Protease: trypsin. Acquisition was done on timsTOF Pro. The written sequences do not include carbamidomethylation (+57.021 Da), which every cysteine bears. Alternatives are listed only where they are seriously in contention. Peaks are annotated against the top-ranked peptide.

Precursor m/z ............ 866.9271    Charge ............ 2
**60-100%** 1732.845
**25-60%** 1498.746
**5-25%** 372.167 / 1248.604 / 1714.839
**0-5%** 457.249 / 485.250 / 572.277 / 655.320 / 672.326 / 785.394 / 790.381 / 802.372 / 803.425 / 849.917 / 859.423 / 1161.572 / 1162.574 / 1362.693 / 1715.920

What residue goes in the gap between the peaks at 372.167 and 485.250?
Between the peaks lies a gap of 113.083, matching leucine or isoleucine (L/I), for which the residue mass is 113.084.

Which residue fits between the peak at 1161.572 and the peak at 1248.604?
The residue matching the gap of 87.032 is serine (S), residue mass 87.032.

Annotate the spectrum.
803.425,y7+
1161.572,y10+
1248.604,y11+
1498.746,y13+
785.394,y14++
372.167,b3+
485.250,b4+
572.277,b5+
802.372,b7+
655.320,b6-H2O+
1732.845,parent+
1162.574,y10+ M+1

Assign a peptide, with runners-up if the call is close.
YAHLSTEQSEIAIDR, probability 99%

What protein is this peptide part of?
Fascin (A0A8C2I3S7, Cyprinus carpio), residues 150 to 164 (not unique: other genes encoding it, 4).

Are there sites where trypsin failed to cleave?
There are none.

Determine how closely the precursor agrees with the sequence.
Calculated m/z 866.9287 implies an error of -1.8 ppm.

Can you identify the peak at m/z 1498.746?
The m/z 1498.746 peak is y13+, meaning the last 13 residues (HLSTEQSEIAIDR), charge 1+.